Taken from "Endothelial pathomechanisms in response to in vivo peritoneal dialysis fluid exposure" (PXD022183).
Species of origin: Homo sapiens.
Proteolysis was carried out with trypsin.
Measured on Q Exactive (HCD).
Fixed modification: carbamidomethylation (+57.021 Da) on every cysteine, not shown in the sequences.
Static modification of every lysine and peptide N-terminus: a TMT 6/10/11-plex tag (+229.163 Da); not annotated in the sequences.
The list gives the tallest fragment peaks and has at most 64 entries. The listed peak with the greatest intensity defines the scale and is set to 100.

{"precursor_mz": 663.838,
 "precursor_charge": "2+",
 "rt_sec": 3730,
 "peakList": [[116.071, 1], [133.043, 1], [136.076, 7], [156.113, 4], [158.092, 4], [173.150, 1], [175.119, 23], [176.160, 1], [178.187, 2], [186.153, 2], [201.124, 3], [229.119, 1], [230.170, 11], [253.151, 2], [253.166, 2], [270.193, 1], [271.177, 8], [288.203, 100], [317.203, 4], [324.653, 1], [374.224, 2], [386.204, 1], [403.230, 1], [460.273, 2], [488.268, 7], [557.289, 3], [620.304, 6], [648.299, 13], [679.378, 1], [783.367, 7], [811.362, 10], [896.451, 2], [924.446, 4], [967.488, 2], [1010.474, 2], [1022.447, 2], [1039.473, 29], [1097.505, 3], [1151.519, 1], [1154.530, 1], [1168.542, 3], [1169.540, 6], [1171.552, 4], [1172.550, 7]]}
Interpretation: SGNCYLDIR (firm, 99%)
Modified residues: only the fixed ones
Elemental formula: C53[13C]4H92N15[15N]O18S
Backbone bonds with an ion: 8 of 8
Protein match: Fibrillin-1 (FBN1, P35555)
Location: 1531-1539
Observed mass: 1325.661 Da
Residues whose order the peaks leave open: none
Peak labels: 175.119 (y1); 288.203 (y2); 403.230 (y3); 679.378 (y5); 1010.474 (y8); 317.203 (b1); 374.224 (b2); 488.268 (b3); 648.299 (b4); 811.362 (b5); 924.446 (b6); 1039.473 (b7); 158.092 (y1-NH3); 270.193 (y2-H2O); 271.177 (y2-NH3); 386.204 (y3-NH3); 1022.447 (b7-NH3); 460.273 (a3); 620.304 (a4); 783.367 (a5); 896.451 (a6); 201.124 (internal LD-CO); 229.119 (internal LD); 133.043 (imm C(cam)); 136.076 (imm Y); 230.170 (intact tag)